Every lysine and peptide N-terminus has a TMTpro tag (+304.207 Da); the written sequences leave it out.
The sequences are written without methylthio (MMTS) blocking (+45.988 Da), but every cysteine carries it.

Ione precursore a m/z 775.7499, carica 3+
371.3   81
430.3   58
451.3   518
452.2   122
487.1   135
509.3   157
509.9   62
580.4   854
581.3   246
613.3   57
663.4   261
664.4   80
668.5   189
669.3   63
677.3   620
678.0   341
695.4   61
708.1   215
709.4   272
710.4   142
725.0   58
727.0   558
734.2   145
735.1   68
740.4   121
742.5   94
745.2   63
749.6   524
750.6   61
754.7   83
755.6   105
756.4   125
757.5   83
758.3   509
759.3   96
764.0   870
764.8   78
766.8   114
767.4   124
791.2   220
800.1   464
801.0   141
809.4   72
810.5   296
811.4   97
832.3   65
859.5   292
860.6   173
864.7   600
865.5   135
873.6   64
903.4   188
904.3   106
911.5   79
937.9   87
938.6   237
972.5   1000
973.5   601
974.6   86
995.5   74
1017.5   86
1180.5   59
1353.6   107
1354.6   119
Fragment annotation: y1 +K at 451.3, y2 +E at 580.4, y3 +E at 709.4, y4 +T at 810.5, y5 +T at 911.5, y9 at 1353.6, y9^2 at 677.3, y10^2 +L at 734.2, y12^2 +PV at 832.3, b3 +TQE at 663.4, b5 +PV at 859.5, b5^2 at 430.3, b6 +L at 972.5, b10^2 at 708.1, b11^2 +T at 758.3, b13^2 +TE at 873.6, b14^2 +E at 937.9, y6-NH3 at 995.5, y9-H2O^2 at 668.5, y10-H2O^2 at 725.0, b11-H2O^2 at 749.6, b12-H2O^2 at 800.1, b13-H2O^2 at 864.7, y1 13C at 452.2, y2 13C at 581.3, b3 13C at 664.4, y3 13C at 710.4, y4 13C at 811.4, b5 13C at 860.6, b6 13C at 973.5
Proposed peptide: TQEPVLPEDTTTEEK
Probability correct: 0.99
Next best: nothing close
Mods: only the fixed ones
Elemental formula: C88[13C]14H167N19[15N]4O37
Calculated monoisotopic mass: 2324.2244 Da
Bonds covered: 8 of 14
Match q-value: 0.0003
Source protein: Striated muscle preferentially expressed protein kinase (SPEG, Q15772)
Residues: 339-353

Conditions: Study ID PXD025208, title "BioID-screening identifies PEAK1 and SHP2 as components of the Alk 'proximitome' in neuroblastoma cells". The sample was sourced from Homo sapiens. The sample: strain: neuroblastoma cell line expressing inducible ALK-BirA*; material: cells; extract: streptavidin pull-down of biotinylated proteins. Protease: trypsin. Spectra were acquired by CID fragmentation; the instrument was Orbitrap Fusion Lumos. Expect fragment mass errors of up to 0.5 m/z.